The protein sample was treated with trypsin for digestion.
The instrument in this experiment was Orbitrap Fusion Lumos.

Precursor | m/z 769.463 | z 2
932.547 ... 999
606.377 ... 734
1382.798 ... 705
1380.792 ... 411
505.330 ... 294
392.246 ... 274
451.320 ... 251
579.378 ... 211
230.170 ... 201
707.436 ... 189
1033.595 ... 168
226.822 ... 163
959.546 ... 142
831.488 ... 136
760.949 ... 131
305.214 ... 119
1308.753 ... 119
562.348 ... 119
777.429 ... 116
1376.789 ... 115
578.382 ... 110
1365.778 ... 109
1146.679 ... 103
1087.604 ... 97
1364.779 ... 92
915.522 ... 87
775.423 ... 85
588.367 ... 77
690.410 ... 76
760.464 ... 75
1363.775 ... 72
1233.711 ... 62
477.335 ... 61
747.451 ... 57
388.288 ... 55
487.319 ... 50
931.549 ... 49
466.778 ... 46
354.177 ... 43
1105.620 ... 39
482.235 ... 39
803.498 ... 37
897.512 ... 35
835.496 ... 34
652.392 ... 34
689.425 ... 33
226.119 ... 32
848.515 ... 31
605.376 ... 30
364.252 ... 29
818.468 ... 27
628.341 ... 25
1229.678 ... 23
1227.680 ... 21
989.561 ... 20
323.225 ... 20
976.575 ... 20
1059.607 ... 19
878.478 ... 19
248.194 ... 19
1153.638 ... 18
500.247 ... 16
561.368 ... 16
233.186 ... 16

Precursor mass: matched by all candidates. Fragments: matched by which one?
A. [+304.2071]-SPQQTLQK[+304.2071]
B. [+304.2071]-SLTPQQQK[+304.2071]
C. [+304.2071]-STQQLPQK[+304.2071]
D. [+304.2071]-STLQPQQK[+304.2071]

The answer is B, [+304.2071]-SLTPQQQK[+304.2071].

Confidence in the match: firm
Interpreted peaks:
226.119: PQ internal
305.214: whole tag
354.177: PQQ internal
364.252: a1
392.246: b1
451.320: y1
466.778: y5++
477.335: a2
482.235: PQQQ internal
487.319: b2-H2O
505.330: b2
561.368: y2-H2O
562.348: y2-NH3
578.382: a3
579.378: y2
588.367: b3-H2O
606.377: b3
689.425: y3-H2O
690.410: y3-NH3
707.436: y3
760.464: prec-H2O++
760.949: prec-NH3++
803.498: a5
818.468: y4-NH3
831.488: b5
835.496: y4
915.522: y5-NH3
931.549: a6
932.547: y5
959.546: b6
1033.595: y6
1059.607: a7
1087.604: b7
1146.679: y7